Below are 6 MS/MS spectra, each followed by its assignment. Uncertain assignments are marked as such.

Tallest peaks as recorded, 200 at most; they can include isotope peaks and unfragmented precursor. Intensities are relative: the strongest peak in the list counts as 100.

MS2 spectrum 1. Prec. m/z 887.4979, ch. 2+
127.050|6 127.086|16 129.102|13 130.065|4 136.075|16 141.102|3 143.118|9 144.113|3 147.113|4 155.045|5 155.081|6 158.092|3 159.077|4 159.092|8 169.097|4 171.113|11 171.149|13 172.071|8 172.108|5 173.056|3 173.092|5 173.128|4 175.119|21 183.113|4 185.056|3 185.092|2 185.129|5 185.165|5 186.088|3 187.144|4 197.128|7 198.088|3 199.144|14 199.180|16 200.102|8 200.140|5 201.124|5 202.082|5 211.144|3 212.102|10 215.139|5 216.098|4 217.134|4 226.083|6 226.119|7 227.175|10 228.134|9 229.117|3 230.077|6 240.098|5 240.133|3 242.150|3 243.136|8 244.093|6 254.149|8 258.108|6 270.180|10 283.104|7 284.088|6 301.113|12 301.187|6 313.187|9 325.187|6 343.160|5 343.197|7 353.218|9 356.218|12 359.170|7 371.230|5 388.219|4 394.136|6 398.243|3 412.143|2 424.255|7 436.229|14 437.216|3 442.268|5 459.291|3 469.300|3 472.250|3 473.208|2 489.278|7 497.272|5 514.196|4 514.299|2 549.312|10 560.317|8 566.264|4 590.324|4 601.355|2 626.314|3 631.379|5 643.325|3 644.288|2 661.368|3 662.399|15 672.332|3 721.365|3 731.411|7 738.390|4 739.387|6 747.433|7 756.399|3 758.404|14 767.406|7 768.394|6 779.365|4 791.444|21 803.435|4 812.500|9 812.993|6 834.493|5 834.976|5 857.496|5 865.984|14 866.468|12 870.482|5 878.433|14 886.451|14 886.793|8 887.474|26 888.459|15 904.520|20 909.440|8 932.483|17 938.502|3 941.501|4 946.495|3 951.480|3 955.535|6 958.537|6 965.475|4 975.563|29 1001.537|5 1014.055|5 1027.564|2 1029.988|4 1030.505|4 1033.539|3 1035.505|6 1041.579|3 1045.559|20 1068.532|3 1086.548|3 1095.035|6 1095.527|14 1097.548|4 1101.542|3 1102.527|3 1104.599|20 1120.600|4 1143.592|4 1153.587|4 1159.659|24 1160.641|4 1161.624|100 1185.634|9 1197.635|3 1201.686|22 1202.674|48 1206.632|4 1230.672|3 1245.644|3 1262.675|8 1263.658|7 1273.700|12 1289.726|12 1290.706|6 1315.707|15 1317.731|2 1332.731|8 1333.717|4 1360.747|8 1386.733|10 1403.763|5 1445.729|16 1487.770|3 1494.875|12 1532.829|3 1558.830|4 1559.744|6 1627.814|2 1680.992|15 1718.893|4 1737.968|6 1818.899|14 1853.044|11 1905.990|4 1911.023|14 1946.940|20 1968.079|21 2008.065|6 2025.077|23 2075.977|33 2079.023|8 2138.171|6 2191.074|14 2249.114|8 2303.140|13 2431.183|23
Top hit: no peptide assigned

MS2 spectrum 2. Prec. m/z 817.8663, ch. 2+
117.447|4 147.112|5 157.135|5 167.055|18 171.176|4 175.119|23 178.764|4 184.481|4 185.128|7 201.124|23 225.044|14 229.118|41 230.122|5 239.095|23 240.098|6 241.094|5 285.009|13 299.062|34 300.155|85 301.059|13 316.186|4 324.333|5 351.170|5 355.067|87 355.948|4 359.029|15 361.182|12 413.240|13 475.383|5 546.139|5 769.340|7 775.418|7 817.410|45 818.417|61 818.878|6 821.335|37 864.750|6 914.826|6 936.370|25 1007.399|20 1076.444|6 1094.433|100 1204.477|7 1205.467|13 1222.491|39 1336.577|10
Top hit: DLALQSAN[+0.9840]GSNSDADR
Assignment confidence: 0.99
Annotated peaks: 157.135 is internal LA-CO | 175.119 is y1 | 185.128 is internal LA | 201.124 is a2 | 229.118 is b2 | 230.122 is b2 M+1 | 300.155 is b3 | 361.182 is y3 | 413.240 is b4 | 821.335 is y8 | 936.370 is y9 | 1007.399 is y10 | 1094.433 is y11 | 1204.477 is y12-H2O | 1205.467 is y12-NH3 | 1222.491 is y12

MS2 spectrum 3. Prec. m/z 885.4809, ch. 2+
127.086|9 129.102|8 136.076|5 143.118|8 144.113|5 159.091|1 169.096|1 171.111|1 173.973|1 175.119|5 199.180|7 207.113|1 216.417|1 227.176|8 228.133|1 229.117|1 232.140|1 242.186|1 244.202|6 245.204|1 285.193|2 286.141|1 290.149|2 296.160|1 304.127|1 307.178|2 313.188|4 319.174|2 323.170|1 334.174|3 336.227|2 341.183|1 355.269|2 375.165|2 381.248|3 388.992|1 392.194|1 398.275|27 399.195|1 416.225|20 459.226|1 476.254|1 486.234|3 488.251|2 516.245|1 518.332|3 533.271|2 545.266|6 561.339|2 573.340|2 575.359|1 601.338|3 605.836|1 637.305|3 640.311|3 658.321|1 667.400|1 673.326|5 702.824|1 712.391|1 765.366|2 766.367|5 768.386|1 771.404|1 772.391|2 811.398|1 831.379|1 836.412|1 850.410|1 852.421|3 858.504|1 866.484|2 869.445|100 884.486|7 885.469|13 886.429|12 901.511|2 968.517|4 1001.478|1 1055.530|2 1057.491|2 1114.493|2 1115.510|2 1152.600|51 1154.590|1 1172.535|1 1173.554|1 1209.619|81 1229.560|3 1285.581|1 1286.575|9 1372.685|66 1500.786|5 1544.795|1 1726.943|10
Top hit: LLK[+43.0058]YGPSVPVQEPSGR
Assignment confidence: 0.90
Annotated peaks: 136.076 is Y immonium | 175.119 is y1 | 199.180 is a2 | 227.176 is b2 | 228.133 is internal VQ | 232.140 is y2 | 285.193 is internal LK[+43.0058] | 319.174 is y3 | 341.183 is internal GPSV | 381.248 is b3-NH3 | 392.194 is internal K[+43.0058]YG | 398.275 is b3 | 399.195 is y4-NH3 | 416.225 is y4 | 476.254 is y9-NH3^2 | 545.266 is y5 | 561.339 is b4 | 601.338 is b5-NH3 | 673.326 is y6 | 772.391 is y7 | 852.421 is y8-NH3 | 869.445 is y8 | 901.511 is b8 | 968.517 is y9 | 1152.600 is y11 | 1209.619 is y12 | 1372.685 is y13

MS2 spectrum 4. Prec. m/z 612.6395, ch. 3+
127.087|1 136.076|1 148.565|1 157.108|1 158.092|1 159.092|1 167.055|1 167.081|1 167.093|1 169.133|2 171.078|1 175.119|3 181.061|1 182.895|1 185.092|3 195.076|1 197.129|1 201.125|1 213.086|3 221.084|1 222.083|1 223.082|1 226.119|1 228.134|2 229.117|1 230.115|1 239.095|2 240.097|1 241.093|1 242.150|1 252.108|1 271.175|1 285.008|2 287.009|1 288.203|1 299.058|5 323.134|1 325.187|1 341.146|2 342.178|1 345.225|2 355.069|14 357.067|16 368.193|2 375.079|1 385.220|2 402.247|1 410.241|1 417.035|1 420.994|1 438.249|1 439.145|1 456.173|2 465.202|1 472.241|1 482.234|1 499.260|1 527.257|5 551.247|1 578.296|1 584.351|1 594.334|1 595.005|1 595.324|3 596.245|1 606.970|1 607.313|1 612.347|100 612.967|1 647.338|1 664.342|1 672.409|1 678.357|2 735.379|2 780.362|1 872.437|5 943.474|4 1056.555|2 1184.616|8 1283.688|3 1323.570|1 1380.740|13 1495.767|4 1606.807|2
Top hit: DPQDPVGALAHAFD[+57.0215]AVR
Assignment confidence: 0.50
Also possible: DPQDPVGALAH[+57.0215]AFDAVR (confidence 0.15)
Annotated peaks for the first candidate: 157.108 is y1-H2O | 158.092 is y1-NH3 | 169.133 is internal PV-CO | 175.119 is y1 | 185.092 is a2 | 195.076 is b2-H2O | 197.129 is internal PV | 213.086 is b2 | 226.119 is internal PQ | 228.134 is internal VGA | 242.150 is internal GAL | 323.134 is b3-H2O | 325.187 is internal PVGA | 341.146 is b3 | 345.225 is y3 | 368.193 is y6^2 | 439.145 is b4-NH3 | 456.173 is b4 | 472.241 is y8^2 | 499.260 is y4-H2O | 606.970 is prec-NH3^3 | 664.342 is y5 | 735.379 is y6 | 872.437 is y7 | 943.474 is y8 | 1056.555 is y9 | 1184.616 is y11 | 1283.688 is y12 | 1380.740 is y13 | 1495.767 is y14 | 1606.807 is y15-NH3

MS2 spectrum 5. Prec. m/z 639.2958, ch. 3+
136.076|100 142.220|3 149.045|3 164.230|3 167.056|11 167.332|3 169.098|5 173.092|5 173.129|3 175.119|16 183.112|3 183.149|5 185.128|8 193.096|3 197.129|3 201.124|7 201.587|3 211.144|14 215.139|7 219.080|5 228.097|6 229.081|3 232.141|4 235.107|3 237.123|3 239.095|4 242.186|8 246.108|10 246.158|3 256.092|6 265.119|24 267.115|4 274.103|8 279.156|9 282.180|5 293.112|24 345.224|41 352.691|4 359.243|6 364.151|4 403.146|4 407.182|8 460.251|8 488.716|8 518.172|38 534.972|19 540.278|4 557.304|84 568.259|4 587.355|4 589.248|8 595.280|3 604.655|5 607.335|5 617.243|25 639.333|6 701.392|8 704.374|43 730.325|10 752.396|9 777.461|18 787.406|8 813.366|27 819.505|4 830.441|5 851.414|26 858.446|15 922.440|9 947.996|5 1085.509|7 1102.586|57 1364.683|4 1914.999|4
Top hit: [+57.0215]-SEEDVLTYAM[+15.9949]FPDIGR
Assignment confidence: 0.65
Also possible: SE[+57.0215]EDVLTYAM[+15.9949]FPDIGR (confidence 0.05)
Annotated peaks for the first candidate: 136.076 is Y immonium | 175.119 is y1 | 197.129 is internal LT-H2O | 215.139 is internal LT | 219.080 is internal AM[+15.9949] | 232.141 is y2 | 235.107 is internal YA | 237.123 is internal TY-CO | 246.108 is a2 | 256.092 is b2-H2O | 265.119 is internal TY | 274.103 is b2 | 279.156 is y5^2 | 345.224 is y3 | 352.691 is y6^2 | 403.146 is b3 | 460.251 is y4 | 518.172 is b4 | 540.278 is y5-NH3 | 557.304 is y5 | 589.248 is a5 | 617.243 is b5 | 704.374 is y6 | 730.325 is b6 | 787.406 is y7-CH4SO | 813.366 is b7-H2O | 851.414 is y7 | 858.446 is y8-CH4SO | 922.440 is y8 | 1085.509 is y9

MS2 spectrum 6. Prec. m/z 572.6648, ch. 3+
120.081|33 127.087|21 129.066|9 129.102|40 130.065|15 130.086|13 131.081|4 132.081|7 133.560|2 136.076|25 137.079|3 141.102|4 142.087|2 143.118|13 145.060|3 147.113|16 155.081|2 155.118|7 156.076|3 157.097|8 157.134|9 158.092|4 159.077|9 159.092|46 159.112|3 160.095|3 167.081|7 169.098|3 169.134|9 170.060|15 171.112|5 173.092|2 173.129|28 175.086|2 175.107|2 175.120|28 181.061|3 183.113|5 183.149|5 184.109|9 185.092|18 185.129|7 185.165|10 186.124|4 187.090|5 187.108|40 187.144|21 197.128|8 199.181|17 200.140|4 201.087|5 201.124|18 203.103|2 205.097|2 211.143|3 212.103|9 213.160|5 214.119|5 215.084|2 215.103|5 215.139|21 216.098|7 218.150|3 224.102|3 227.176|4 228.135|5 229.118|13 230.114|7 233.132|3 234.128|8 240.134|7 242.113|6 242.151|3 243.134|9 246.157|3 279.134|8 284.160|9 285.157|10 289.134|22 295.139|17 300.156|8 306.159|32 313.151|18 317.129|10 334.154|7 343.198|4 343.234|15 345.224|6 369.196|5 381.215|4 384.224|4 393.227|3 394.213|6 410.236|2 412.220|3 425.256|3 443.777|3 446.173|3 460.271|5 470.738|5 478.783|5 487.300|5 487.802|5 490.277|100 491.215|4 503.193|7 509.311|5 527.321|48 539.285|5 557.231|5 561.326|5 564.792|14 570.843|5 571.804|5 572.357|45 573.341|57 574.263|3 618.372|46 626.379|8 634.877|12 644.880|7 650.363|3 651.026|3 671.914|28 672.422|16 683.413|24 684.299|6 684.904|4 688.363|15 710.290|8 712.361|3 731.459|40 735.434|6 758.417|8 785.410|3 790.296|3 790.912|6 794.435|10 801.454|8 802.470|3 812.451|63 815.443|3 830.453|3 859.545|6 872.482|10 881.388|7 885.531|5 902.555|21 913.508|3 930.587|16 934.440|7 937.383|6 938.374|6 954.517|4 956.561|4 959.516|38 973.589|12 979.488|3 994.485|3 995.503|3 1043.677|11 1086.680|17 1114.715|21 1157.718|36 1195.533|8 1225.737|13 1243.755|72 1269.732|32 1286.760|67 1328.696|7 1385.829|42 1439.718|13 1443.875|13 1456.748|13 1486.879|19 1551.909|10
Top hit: AGTTVEALAK[+43.0058]LKPAFR
Assignment confidence: 0.90
Annotated peaks: 120.081 is F immonium | 129.066 is b2 | 158.092 is y1-NH3 | 175.120 is y1 | 212.103 is b3-H2O | 230.114 is b3 | 300.156 is internal VEA | 313.151 is b4-H2O | 393.227 is y3 | 412.220 is b5-H2O | 478.783 is y8-NH3^2 | 487.300 is y8^2 | 487.802 is y8^2 M+1 | 490.277 is y4 | 570.843 is y10-NH3^2 | 618.372 is y5 | 634.877 is y11-H2O^2 | 684.904 is y12-NH3^2 | 731.459 is y6 | 735.434 is y13-NH3^2 | 885.531 is y7-NH3 | 902.555 is y7 | 956.561 is y8-NH3 | 973.589 is y8 | 1086.680 is y9 | 1157.718 is y10 | 1269.732 is y11-NH3 | 1286.760 is y11 | 1385.829 is y12 | 1486.879 is y13

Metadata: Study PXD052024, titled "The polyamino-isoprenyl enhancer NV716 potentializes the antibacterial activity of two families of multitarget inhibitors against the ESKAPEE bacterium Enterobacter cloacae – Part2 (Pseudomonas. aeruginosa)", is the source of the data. Origin (species): Pseudomonas aeruginosa BWHPSA046. Lysate (1 mg/mL) incubated with CyC32yne 200 µM or DMSO overnight; click reaction with desthiobiotin-PEG3-azide; acetone precipitation; streptavidin enrichment; in-gel trypsin digestion; nanoLC-MS/MS on Q Exactive Plus (HCD). Cleaved with trypsin. The instrument was Q Exactive Plus. The peak lists were processed by MaxQuant, which moves fragments of known charge to their 1+ m/z.